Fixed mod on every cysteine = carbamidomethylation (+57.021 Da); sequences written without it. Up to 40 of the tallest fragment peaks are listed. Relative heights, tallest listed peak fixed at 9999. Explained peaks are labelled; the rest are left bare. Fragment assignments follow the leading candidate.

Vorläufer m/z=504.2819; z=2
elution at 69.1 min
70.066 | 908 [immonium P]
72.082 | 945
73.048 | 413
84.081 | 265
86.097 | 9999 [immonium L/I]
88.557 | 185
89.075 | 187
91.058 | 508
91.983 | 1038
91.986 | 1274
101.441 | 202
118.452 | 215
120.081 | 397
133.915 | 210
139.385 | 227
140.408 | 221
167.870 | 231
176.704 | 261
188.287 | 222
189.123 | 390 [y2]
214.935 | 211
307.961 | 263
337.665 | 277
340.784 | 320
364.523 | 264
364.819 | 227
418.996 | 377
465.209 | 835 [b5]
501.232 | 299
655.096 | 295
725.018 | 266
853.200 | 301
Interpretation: (-17.03)-QAPNAALGLLG [0.60]
Precursor neutral mass: 1006.549 Da

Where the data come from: The origin of the sample is Vibrio anguillarum. The protease here was trypsin. Fragment spectra were generated by HCD and measured on Q Exactive.